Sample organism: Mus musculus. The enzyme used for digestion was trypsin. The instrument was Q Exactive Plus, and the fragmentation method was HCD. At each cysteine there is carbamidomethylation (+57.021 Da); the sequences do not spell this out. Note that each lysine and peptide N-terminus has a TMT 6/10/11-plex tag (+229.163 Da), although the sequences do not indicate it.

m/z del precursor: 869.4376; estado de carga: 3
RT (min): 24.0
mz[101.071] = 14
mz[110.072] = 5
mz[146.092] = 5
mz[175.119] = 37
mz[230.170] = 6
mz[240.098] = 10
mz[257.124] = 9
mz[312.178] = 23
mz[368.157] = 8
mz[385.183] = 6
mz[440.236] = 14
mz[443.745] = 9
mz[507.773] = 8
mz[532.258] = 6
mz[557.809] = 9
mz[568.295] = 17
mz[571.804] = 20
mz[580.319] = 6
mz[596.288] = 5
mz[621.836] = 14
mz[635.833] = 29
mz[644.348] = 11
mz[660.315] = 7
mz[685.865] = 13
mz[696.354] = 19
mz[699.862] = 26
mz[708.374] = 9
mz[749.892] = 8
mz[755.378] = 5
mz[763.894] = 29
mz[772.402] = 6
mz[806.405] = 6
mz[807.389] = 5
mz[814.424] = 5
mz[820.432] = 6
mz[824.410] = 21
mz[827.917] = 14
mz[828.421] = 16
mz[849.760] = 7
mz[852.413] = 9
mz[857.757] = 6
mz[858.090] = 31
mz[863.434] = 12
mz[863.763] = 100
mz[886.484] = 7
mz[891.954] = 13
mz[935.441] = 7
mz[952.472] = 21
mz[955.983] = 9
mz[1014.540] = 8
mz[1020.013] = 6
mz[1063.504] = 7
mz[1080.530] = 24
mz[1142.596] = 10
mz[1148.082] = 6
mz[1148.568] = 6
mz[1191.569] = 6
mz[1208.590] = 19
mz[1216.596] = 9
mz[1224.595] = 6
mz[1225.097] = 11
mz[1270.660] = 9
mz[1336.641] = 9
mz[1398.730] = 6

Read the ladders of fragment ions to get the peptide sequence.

The precursor has m/z 869.4376 and charge 3+, which gives a neutral mass of 2605.291 Da.

y series | from C-terminus | start H2O + H+ (19.018):
y1 175.119: +156.101 = R
y2 312.178: +137.059 = H
y3 440.236: +128.058 = Q
y4 568.295: +128.059 = Q
y5 696.354: +128.059 = Q
y6 824.410: +128.056 = Q
y7 952.472: +128.062 = Q
y8 1080.530: +128.058 = Q
y9 1208.590: +128.060 = Q
y10 1336.641: +128.051 = Q
Interval from the last y ion to the full peptide (MH+): 1269.66 = an open gap

b fragments, read from the N-terminus, starting with one proton (1.007):
b 886.484: +885.477 = an open gap
b 1014.540: +128.056 = Q
b 1142.596: +128.056 = Q
b 1270.660: +128.064 = Q
b 1398.730: +128.070 = Q

These steps get as far as {885.477}QQQQQQQQQQQHR, leaving the gaps open.

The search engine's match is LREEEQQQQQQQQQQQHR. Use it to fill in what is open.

- (tmt)-LREEE: calculated 885.476, observed 885.477
Calculated mass 2605.291 Da; observed 2605.291 Da.

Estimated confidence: confident
Labelled peaks:
- y1, 175.119
- y2, 312.178
- y3, 440.236
- y4, 568.295
- y5, 696.354
- y6, 824.410
- y7, 952.472
- y8, 1080.530
- y9, 1208.590
- y10, 1336.641
- b5, 886.484
- b5²⁺, 443.745
- b6, 1014.540
- b6²⁺, 507.773
- b7, 1142.596
- b7²⁺, 571.804
- b8, 1270.660
- b8²⁺, 635.833
- b9, 1398.730
- b9²⁺, 699.862
- b10²⁺, 763.894
- b11²⁺, 827.917
- b12²⁺, 891.954
- b13²⁺, 955.983
- b14²⁺, 1020.013
- b17²⁺, 1216.596
- y6-NH3, 807.389
- y7-NH3, 935.441
- y8-NH3, 1063.504
- y8-NH3²⁺, 532.258
- y9-NH3, 1191.569
- y9-NH3²⁺, 596.288
- y10-NH3²⁺, 660.315
- b10-NH3²⁺, 755.378
- prec-H2O³⁺, 863.434
- prec-NH3³⁺, 863.763
- internal-QQ, 257.124
- internal-QQQ, 385.183
- Q immonium, 101.071
- H immonium, 110.072
- whole tag, 230.170
- b11²⁺ 13C, 828.421